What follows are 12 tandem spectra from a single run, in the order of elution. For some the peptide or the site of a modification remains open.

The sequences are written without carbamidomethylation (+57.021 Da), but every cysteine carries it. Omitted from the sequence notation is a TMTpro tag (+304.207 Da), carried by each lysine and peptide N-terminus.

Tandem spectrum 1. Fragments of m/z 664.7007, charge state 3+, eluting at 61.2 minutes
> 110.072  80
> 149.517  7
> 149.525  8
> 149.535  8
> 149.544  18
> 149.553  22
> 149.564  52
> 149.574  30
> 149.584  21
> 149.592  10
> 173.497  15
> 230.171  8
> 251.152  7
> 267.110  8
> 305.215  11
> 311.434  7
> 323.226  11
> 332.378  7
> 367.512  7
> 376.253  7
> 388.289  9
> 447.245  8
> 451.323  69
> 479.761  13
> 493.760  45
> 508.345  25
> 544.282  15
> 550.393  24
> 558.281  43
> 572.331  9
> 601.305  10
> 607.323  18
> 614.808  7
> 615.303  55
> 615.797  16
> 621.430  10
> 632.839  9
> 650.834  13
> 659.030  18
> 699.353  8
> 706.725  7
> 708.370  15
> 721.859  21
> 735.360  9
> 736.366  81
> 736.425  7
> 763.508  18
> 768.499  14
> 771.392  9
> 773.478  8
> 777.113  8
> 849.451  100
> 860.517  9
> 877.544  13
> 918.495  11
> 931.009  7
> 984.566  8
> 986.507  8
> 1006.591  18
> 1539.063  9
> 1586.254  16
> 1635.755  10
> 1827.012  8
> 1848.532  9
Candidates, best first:
#1 ACAELHQ[Deamidated]NVNVK - 0.99
Calculated mass: 1991.0755 Da; Mass error: +2.4 ppm; Explained intensity: 58%; Bonds covered: 9 of 11; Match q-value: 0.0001; Measured neutral mass: 1991.080 Da
Annotation: H immonium at 110.072 | int LH at 251.152 | int HQ[Deamidated] at 267.110 | tag ion at 305.215 | b1 at 376.253 | y1 at 451.323 | b6++ at 493.760 | y2 at 550.393 | b7++ at 558.281 | y7++ at 572.331 | b3 at 607.323 | b8++ at 615.303 | parent-NH3+++ at 659.030 | a4 at 708.370 | b10++ at 721.859 | b4 at 736.366 | y4 at 763.508 | b11++ at 771.392 | b5 at 849.451 | y5-NH3 at 860.517 | y5 at 877.544 | b6 at 986.507 | y6 at 1006.591

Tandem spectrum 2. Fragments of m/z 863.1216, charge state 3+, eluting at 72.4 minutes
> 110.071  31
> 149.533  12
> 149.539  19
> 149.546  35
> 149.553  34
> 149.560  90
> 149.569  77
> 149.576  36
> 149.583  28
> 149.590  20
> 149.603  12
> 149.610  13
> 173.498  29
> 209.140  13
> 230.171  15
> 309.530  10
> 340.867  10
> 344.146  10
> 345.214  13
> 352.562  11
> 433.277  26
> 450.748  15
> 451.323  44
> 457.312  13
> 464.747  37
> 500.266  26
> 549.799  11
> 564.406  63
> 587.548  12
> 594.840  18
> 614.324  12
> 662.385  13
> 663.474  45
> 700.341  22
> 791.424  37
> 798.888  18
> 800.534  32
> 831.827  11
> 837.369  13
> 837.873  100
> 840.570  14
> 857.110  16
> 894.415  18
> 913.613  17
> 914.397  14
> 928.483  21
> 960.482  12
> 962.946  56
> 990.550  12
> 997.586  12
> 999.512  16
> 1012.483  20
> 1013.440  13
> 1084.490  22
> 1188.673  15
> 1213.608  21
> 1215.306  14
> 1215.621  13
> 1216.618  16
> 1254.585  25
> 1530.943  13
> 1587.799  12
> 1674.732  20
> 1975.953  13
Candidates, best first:
#1 QQTQ[Deamidated]HAVEGDCDIHVLK - 0.95
Calculated mass: 2586.3357 Da; Mass error: +2.8 ppm; Explained intensity: 48%; Bonds covered: 13 of 16; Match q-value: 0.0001; Measured neutral mass: 2586.343 Da
Annotation: H immonium at 110.071 | b1 at 433.277 | y1 at 451.323 | y5++ at 457.312 | b5++ at 464.747 | b6++ at 500.266 | b7++ at 549.799 | y2 at 564.406 | y7++ at 594.840 | b8++ at 614.324 | b3 at 662.385 | y3 at 663.474 | b10++ at 700.341 | b4 at 791.424 | y4 at 800.534 | b12++ at 837.873 | parent-H2O+++ at 857.110 | b13++ at 894.415 | y5 at 913.613 | b5 at 928.483 | b14++ at 962.946 | b6 at 999.512 | b15++ at 1012.483 | y7 at 1188.673 | b12 at 1674.732

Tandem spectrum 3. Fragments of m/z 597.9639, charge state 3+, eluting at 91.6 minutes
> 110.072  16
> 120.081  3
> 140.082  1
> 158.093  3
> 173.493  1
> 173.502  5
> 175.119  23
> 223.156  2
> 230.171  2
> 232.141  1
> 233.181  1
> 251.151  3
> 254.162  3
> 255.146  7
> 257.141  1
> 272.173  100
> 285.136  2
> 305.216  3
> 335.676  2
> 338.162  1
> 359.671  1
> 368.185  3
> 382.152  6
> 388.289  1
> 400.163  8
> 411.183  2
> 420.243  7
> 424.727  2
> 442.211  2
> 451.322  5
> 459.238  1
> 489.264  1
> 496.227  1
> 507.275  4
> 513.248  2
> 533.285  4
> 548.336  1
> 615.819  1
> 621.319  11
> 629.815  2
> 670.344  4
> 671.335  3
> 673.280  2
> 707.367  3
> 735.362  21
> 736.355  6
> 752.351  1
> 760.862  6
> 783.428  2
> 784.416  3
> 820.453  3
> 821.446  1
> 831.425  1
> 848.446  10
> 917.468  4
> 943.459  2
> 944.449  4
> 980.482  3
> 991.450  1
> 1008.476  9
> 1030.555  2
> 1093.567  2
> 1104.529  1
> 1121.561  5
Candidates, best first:
#1 DSNNLCLHFN[Deamidated]PR - 0.60
#2 DSNNLCLHFNPR as its M+1 isotope - 0.40
Measured neutral mass: 1790.870 Da
Annotation, assuming the first: H immonium at 110.072 | F immonium at 120.081 | y1-NH3 at 158.093 | y1 at 175.119 | int LH-CO at 223.156 | int LH at 251.151 | y2-H2O at 254.162 | y2-NH3 at 255.146 | int HF-CO at 257.141 | y2 at 272.173 | int HF at 285.136 | tag ion at 305.216 | int HFN[Deamidated] at 400.163 | int CLH at 411.183 | b1 at 420.243 | b2-H2O at 489.264 | b2 at 507.275 | int LHFN[Deamidated] at 513.248 | b3 at 621.319 | b8++ at 629.815 | y5 at 671.335 | a4 at 707.367 | b4 at 735.362 | b10-NH3++ at 752.351 | b10++ at 760.862 | y6 at 784.416 | a5 at 820.453 | b5-NH3 at 831.425 | b5 at 848.446 | y7 at 944.449 | a6 at 980.482 | b6-NH3 at 991.450 | b6 at 1008.476 | a7 at 1093.567 | b7-NH3 at 1104.529 | b7 at 1121.561

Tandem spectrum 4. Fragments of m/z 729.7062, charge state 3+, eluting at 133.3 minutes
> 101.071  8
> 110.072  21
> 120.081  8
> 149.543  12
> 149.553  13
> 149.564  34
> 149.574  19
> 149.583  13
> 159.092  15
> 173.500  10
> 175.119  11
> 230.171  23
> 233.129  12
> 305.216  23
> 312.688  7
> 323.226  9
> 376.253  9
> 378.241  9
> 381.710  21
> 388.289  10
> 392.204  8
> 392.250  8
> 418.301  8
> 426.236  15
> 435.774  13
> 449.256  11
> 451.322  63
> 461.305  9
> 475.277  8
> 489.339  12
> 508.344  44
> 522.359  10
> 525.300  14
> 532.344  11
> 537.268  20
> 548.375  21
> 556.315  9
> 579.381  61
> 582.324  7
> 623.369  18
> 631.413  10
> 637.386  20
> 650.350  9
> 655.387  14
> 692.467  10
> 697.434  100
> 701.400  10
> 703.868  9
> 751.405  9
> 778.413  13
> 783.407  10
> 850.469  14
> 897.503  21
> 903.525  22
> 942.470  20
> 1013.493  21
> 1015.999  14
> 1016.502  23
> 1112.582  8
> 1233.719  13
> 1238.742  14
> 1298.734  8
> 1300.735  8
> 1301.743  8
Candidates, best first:
#1 INVSGQWEGECN[Deamidated]GK - 0.99
Calculated mass: 2186.0923 Da; Mass error: +2.0 ppm; Explained intensity: 23%; Bonds covered: 8 of 13; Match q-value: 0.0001; Measured neutral mass: 2186.097 Da
Annotation: Q immonium at 101.071 | W immonium at 159.092 | tag ion at 305.216 | y4++ at 392.204 | b1 at 418.301 | y1 at 451.322 | y2 at 508.344 | b2 at 532.344 | y3 at 623.369 | b3 at 631.413 | y4 at 783.407 | b6 at 903.525

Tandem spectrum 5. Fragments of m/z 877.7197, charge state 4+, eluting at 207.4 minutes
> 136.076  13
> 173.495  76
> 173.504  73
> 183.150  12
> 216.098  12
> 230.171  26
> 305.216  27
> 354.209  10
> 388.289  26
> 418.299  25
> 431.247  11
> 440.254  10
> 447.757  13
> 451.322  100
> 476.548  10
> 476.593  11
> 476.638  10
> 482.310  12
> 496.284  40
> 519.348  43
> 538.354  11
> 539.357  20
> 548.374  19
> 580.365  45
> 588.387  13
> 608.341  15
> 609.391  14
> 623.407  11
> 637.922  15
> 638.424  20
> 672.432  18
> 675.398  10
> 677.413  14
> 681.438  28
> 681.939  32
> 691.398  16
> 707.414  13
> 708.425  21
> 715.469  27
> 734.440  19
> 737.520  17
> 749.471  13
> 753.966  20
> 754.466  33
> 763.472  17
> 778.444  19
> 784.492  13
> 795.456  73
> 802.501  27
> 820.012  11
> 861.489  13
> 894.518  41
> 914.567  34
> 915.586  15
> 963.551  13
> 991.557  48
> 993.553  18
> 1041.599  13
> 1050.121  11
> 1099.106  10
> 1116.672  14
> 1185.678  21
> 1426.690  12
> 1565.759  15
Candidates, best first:
#1 LTPVSLSNS[Phospho]PIKGVDCQEVSQEK - 0.85
#2 LTPVSLS[Phospho]NSPIKGVDCQEVSQEK - 0.10
Calculated mass: 3506.8513 Da; Mass error: -0.5 ppm; Explained intensity: 43%; Bonds covered: 14 of 22; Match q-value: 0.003; Measured neutral mass: 3506.850 Da
Annotation, assuming the first: int SQ at 216.098 | tag ion at 305.216 | b1 at 418.299 | y1 at 451.322 | b2 at 519.348 | y2 at 580.365 | y3-NH3 at 691.398 | y3 at 708.425 | b4 at 715.469 | b5-H2O at 784.492 | y4 at 795.456 | b5 at 802.501 | y5 at 894.518 | b12-H3PO4++ at 914.567 | b6 at 915.586 | b12++ at 963.551 | b14++ at 1041.599 | b15-H3PO4++ at 1050.121 | b15++ at 1099.106 | b8 at 1116.672 | b9-H3PO4 at 1185.678 | y9 at 1426.690 | y11-NH3 at 1565.759

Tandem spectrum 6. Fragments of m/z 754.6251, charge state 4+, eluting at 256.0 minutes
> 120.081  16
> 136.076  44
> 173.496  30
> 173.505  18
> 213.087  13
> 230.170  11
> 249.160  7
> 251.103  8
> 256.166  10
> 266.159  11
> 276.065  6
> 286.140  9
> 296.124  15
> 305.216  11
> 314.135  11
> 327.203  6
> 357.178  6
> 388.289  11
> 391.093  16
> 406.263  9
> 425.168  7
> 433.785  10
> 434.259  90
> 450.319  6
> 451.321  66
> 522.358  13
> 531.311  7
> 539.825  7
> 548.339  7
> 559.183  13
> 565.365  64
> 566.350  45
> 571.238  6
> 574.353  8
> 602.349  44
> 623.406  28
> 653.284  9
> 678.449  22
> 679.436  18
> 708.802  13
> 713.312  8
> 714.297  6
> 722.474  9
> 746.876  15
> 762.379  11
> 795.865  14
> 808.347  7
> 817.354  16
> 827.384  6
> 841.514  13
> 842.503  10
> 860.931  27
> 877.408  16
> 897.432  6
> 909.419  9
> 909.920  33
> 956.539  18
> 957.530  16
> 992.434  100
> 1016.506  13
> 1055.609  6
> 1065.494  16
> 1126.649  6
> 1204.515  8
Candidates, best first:
#1 EPACDDPDTEQAALAAVDYINK as its M+1 isotope - 0.75
#2 EPACDDPDTEQ[Deamidated]AALAAVDYINK - 0.05
Measured neutral mass: 3014.471 Da (M+1 peak)
Annotation, assuming the first: Y immonium at 136.076 | int DP at 213.087 | int AAL at 256.166 | int CD at 276.065 | int AVD at 286.140 | int PDT-H2O at 296.124 | tag ion at 305.216 | int PDT at 314.135 | int AALA at 327.203 | int AAVD at 357.178 | int CDD at 391.093 | a1 at 406.263 | b1 at 434.259 | y1 at 451.321 | b2 at 531.311 | y2-NH3 at 548.339 | int PACDD at 559.183 | y2 at 565.365 | int PDTEQ at 571.238 | a3 at 574.353 | b3 at 602.349 | y3 at 678.449 | b4 at 762.379 | y4 at 841.514 | b5 at 877.408 | y5 at 956.539 | b6 at 992.434 | y6 at 1055.609 | y7 at 1126.649 | b8 at 1204.515

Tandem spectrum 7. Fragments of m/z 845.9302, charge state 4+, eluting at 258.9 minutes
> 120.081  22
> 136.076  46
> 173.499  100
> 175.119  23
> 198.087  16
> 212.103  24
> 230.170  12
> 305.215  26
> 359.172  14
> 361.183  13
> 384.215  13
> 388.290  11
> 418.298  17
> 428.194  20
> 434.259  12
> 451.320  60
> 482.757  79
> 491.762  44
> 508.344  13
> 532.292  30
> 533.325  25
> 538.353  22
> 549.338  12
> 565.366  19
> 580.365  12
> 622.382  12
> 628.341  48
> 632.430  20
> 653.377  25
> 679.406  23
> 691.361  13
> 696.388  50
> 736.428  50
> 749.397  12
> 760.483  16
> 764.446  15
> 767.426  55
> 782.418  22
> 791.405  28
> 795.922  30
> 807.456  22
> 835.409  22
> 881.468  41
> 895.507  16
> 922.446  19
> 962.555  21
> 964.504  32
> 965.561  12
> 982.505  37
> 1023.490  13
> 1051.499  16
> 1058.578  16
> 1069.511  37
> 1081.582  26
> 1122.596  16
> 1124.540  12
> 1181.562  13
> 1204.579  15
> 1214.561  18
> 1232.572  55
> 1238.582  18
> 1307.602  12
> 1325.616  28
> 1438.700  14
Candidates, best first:
#1 EQESGFSYPNFSIPAAN[Deamidated]GLSSGVGGGGGK - 0.75
#2 EQESGFSYPNFSIPAANGLSSGVGGGGGK as its M+1 isotope - 0.10
Measured neutral mass: 3379.692 Da
Annotation, assuming the first: F immonium at 120.081 | Y immonium at 136.076 | tag ion at 305.215 | int PNF at 359.172 | b1 at 434.259 | y1 at 451.320 | y2 at 508.344 | y3 at 565.366 | y4 at 622.382 | y5 at 679.406 | b3 at 691.361 | y6 at 736.428 | y16++ at 795.922 | b5 at 835.409 | b7-H2O at 1051.499 | b7 at 1069.511 | a8 at 1204.579 | b8-H2O at 1214.561 | b8 at 1232.572

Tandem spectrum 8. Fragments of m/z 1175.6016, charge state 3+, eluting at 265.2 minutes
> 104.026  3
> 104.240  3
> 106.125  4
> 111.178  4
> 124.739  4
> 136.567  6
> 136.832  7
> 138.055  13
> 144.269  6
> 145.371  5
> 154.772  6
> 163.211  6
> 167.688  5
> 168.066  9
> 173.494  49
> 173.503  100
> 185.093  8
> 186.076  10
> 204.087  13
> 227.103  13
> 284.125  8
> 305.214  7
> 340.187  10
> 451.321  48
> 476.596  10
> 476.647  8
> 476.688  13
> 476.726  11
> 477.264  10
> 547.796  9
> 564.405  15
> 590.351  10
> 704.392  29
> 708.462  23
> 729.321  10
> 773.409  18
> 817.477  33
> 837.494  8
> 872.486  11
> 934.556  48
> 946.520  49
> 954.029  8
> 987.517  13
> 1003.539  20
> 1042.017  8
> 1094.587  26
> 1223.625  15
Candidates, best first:
#1 GDINIEGPSM[Oxidation]NIEGPELNVECPEGSLK as its M+2 isotope - 0.75
#2 GDINIEGPSMNIEGP[Oxidation]ELNVECPEGSLK as its M+2 isotope - 0.05
Measured neutral mass: 3523.783 Da (M+2 peak)
Annotation, assuming the first: int PS at 185.093 | int PE at 227.103 | int EGP at 284.125 | tag ion at 305.214 | int PEL at 340.187 | y1 at 451.321 | b2 at 477.264 | y7++ at 547.796 | y2 at 564.405 | b3 at 590.351 | b4 at 704.392 | y4 at 708.462 | b5 at 817.477 | y6 at 934.556 | b6 at 946.520 | b7 at 1003.539 | y7 at 1094.587 | y8 at 1223.625

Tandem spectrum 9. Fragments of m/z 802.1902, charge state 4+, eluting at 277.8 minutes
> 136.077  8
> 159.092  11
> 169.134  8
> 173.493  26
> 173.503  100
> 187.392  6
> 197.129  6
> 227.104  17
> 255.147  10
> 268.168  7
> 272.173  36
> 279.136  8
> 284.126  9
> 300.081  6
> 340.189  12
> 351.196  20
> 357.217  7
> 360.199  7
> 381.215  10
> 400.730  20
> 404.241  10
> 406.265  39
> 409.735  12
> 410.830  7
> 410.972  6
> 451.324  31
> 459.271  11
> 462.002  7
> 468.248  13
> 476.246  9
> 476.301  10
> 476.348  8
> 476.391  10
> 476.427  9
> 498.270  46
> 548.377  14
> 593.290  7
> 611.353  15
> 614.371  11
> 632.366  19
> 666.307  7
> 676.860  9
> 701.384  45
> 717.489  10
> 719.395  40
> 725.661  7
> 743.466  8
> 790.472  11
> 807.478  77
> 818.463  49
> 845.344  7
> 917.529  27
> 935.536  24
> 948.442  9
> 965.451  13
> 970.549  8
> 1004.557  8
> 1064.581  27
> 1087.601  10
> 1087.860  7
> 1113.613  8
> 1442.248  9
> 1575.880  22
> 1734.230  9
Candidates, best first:
#1 TPESVVSTGPELQPLTSIEQPVIPEPR as its M+1 isotope - 0.98
Calculated mass: 3203.7250 Da; Explained intensity: 55%; Bonds covered: 13 of 26; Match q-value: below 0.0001; Measured neutral mass: 3204.732 Da (M+1 peak)
Annotation: int PV-CO at 169.134 | int PV at 197.129 | int PE at 227.104 | y2-NH3 at 255.147 | y2 at 272.173 | int GPE at 284.126 | int PEL at 340.189 | y7++ at 404.241 | b1 at 406.265 | y8-H2O++ at 459.271 | int PELQ at 468.248 | y4 at 498.270 | y5 at 611.353 | b3 at 632.366 | b4-H2O at 701.384 | b4 at 719.395 | a5 at 790.472 | y7 at 807.478 | b5 at 818.463 | b6 at 917.529 | y8 at 935.536 | b7 at 1004.557 | y9 at 1064.581 | b8-H2O at 1087.601 | y14 at 1575.880

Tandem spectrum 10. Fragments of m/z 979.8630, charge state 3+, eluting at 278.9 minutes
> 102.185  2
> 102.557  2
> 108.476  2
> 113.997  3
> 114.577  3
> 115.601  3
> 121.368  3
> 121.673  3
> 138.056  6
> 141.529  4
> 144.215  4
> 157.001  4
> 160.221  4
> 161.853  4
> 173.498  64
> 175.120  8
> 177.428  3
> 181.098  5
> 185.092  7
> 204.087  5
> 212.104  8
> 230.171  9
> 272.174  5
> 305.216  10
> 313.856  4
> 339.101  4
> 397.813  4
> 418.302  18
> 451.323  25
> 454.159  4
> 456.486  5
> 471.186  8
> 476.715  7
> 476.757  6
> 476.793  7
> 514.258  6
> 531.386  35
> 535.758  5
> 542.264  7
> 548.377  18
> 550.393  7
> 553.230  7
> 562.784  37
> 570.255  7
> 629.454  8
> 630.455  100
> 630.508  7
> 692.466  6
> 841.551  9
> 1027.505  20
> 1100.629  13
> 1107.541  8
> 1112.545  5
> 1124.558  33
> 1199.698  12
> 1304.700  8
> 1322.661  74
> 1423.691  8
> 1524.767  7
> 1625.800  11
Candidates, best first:
#1 LIVPNSN[Deamidated]GVITTTPTPPGQYFYPR - 0.90
Calculated mass: 2936.5608 Da; Mass error: +2.2 ppm; Explained intensity: 59%; Bonds covered: 13 of 23; Measured neutral mass: 2936.567 Da
Annotation: y1 at 175.120 | int PN at 212.104 | y2 at 272.174 | tag ion at 305.216 | b1 at 418.302 | int PNSN[Deamidated]G at 471.186 | y8++ at 514.258 | b2 at 531.386 | y9++ at 562.784 | int PNSN[Deamidated]GV at 570.255 | b3 at 630.455 | b5 at 841.551 | y8 at 1027.505 | b8 at 1100.629 | y9-NH3 at 1107.541 | y9 at 1124.558 | b9 at 1199.698 | y11 at 1322.661 | y13 at 1524.767 | y14 at 1625.800

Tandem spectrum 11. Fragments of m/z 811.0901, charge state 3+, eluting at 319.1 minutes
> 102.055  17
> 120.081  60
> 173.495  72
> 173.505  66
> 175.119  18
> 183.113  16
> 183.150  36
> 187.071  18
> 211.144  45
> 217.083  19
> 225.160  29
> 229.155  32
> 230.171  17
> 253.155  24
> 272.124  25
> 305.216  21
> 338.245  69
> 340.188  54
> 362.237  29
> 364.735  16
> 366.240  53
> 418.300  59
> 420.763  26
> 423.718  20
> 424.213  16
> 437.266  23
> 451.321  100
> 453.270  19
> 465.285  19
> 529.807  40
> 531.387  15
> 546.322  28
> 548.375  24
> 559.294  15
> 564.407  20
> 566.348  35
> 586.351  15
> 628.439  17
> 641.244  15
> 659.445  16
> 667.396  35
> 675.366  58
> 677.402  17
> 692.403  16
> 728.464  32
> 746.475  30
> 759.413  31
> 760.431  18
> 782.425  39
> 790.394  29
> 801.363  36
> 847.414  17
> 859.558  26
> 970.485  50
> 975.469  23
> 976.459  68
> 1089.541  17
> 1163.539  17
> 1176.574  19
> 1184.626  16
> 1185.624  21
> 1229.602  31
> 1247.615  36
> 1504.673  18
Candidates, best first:
#1 GPSEN[Deamidated]GELSAPLELGSLVNGVS - 0.85
Calculated mass: 2430.2451 Da; Mass error: +1.4 ppm; Explained intensity: 19%; Bonds covered: 9 of 21; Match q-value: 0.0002; Measured neutral mass: 2430.248 Da
Annotation: E immonium at 102.055 | tag ion at 305.216 | b1 at 362.237 | b3 at 546.322 | b4 at 675.366 | b5 at 790.394 | b6 at 847.414 | b7 at 976.459 | b8 at 1089.541 | b9 at 1176.574 | b10-H2O at 1229.602 | b10 at 1247.615

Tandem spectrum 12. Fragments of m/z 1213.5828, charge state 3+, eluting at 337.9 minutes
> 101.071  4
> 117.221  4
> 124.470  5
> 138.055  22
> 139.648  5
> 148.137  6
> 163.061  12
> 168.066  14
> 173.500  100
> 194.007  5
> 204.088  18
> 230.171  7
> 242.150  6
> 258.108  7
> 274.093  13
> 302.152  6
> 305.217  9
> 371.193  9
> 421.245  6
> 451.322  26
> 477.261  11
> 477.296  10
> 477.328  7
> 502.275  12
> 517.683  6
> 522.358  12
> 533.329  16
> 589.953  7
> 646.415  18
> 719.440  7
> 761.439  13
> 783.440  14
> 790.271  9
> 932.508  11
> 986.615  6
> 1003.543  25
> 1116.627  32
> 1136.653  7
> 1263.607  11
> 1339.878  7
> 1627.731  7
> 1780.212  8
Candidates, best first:
#1 LDLN[Deamidated]GNALGEEGCEQLQEVMDSFNM[Oxidation]AK as its M+1 isotope - 0.90
Calculated mass: 3636.7243 Da; Explained intensity: 39%; Bonds covered: 10 of 26; Measured neutral mass: 3637.727 Da (M+1 peak)
Annotation: Q immonium at 101.071 | int ALG at 242.150 | tag ion at 305.217 | int EQL at 371.193 | y1 at 451.322 | y2 at 522.358 | b2 at 533.329 | b3 at 646.415 | y4-CH4SO at 719.440 | b4 at 761.439 | y4 at 783.440 | b6 at 932.508 | b7 at 1003.543 | b8 at 1116.627 | y8 at 1263.607

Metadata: The sample was sourced from Mus musculus. The study tests whether the microbial metabolite imidazole propionate (ImP) drives atherosclerosis through the imidazoline-1 receptor in myeloid cells. Mouse bone marrow-derived macrophages and embryonic fibroblasts were treated in vitro with or without ImP (10 µM), with or without the receptor antagonist AGN192403, for 3 h, then analysed by proteomics and phosphoproteomics. Digest: trypsin. MS2 spectra: HCD, acquired on Orbitrap Fusion.